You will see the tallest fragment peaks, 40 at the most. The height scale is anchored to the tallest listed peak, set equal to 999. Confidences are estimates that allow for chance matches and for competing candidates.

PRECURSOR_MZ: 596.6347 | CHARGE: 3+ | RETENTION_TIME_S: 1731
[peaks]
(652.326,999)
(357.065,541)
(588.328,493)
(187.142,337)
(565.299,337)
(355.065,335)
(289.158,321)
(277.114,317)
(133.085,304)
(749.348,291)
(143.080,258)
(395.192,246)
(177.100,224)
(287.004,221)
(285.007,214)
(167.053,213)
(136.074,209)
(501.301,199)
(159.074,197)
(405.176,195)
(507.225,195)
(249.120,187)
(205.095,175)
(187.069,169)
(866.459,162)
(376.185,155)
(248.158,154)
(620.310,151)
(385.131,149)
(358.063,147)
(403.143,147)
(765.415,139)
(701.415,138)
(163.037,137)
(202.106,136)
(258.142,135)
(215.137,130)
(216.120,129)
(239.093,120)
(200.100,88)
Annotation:
mz,ion
248.158,y2
395.192,y3
565.299,y5
652.326,y6
765.415,y7
866.459,y8
143.080,b2
200.100,b3
501.301,y5-64
588.328,y6-64
701.415,y7-64
258.142,internal-ISG
376.185,internal-FEV
405.176,internal-AGFE
Possible peptides:
1. AAGFEFEVATISGLM[Oxidation]TK (0.99)
Calculated mass: 1786.8811 Da
Precursor mass error: +0.6 ppm
Intensity explained: 39%
Cleavages seen: 8 of 16
Measured neutral mass: 1786.882 Da
Cleavage: one end was not made by the enzyme

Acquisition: Digested with trypsin. Dissociation method: HCD.